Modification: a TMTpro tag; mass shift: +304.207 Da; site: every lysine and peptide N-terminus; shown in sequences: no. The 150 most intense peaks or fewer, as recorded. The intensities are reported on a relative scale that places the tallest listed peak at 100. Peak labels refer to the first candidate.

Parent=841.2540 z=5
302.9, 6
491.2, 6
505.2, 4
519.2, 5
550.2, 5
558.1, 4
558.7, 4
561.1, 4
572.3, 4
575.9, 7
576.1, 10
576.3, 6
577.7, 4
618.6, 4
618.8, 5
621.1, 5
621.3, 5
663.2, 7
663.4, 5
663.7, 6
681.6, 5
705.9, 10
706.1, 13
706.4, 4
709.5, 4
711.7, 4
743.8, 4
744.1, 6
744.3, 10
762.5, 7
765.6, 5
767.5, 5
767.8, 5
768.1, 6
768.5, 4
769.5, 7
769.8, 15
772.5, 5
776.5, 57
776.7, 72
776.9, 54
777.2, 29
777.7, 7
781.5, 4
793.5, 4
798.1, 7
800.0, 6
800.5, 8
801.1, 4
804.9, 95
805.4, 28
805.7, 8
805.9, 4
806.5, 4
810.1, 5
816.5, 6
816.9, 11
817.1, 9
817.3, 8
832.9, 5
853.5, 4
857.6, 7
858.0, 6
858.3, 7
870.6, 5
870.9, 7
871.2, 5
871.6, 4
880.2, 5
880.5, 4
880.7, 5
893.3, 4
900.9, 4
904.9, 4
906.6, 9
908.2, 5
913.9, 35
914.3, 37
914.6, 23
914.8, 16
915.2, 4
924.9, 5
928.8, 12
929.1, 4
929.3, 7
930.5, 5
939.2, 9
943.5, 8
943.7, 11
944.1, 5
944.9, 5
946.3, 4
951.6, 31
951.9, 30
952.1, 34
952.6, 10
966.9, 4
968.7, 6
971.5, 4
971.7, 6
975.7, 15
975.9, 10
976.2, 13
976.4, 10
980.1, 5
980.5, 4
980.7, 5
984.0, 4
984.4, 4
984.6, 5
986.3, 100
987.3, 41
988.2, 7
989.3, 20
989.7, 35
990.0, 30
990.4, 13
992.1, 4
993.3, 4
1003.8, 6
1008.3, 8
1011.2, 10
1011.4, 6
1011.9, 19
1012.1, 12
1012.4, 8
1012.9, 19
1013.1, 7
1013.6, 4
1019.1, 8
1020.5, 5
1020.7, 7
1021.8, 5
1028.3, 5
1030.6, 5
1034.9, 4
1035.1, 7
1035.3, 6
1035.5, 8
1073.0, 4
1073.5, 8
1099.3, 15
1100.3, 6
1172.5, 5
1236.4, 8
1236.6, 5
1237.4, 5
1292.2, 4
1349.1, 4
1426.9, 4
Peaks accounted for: y(8) at 986.3; y(15)++ at 951.6; b(2) +AD at 491.2; b(13)+++ at 816.9; b(15)+++ +YE at 914.3; b(17)+++ +IL at 989.7; y(8) M+1 at 987.3
Peptide matches:
- ADNKFNKEQQNAFYEILHLPNLTEEQR, very likely, 95%
Modifications: only the fixed ones; Molecular formula: C169[13C]21H296N44[15N]6O56; Monoisotopic mass: 4201.2378 Da; Precursor error: -1.0 ppm; Intensity explained: 16%; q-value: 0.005; Source protein: Immunoglobulin G-binding protein A (spa, P38507); Position in protein: 270-296

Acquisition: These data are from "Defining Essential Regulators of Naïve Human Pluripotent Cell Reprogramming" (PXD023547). The analysed material came from Homo sapiens. Experimental condition: material: pluripotent stem cell chromatin; extract: anti-PCGF3+5 chromatin immunoprecipitation (RIME). Digestion of the proteins employed trypsin. How were the spectra acquired? On Orbitrap Fusion Lumos, using CID. Fragment masses are of low resolution, good to about 0.5 m/z.